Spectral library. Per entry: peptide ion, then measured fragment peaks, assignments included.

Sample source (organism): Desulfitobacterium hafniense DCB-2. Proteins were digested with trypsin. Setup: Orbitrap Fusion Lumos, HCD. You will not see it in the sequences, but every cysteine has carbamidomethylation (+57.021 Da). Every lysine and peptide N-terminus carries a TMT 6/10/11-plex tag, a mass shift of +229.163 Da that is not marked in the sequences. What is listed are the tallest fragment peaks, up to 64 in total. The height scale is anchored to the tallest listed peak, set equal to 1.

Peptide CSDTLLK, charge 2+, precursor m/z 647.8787
173.150 [0.054]
175.157 [0.029]
176.160 [0.067]
178.248 [0.024]
178.255 [0.081]
186.154 [0.081]
188.160 [0.106]
230.171 [1.000] <tag ion>
230.178 [0.054]
248.182 [0.021]
273.214 [0.020]
304.115 [0.029] <internal SDT>
313.245 [0.018]
315.261 [0.068]
332.233 [0.020]
343.256 [0.074]
362.208 [0.222] <a1>
376.278 [0.523] <y1>
390.203 [0.228] <b1>
433.299 [0.027]
449.240 [0.056] <a2>
477.235 [0.077] <b2>
489.362 [0.282] <y2>
494.262 [0.018]
495.246 [0.026]
505.321 [0.034]
506.321 [0.039]
520.278 [0.061]
563.343 [0.056]
592.262 [0.726] <b3>
602.446 [0.122] <y3>
615.881 [0.030]
625.866 [0.032]
633.380 [0.043]
638.873 [0.046] <precursor-H2O++>
659.470 [0.019]
662.410 [0.034]
665.315 [0.058] <a4>
675.300 [0.053] <b4-H2O>
685.483 [0.019] <y4-H2O>
693.310 [0.379] <b4>
703.494 [0.339] <y4>
734.372 [0.020]
762.368 [0.042]
778.399 [0.167] <a5>
788.384 [0.065] <b5-H2O>
789.470 [0.058]
806.394 [0.434] <b5>
818.521 [0.090] <y5>
887.541 [0.021] <y6-H2O>
891.485 [0.053] <a6>
905.553 [0.217] <y6>
919.479 [0.273] <b6>
936.504 [0.028]
937.491 [0.093]
952.533 [0.085]
1065.586 [0.161]
1093.598 [0.020]
1118.612 [0.030]
1119.606 [0.081]
1122.611 [0.057]
1136.626 [0.422]
1137.622 [0.629]
1139.631 [0.431]
ID confidence: 99%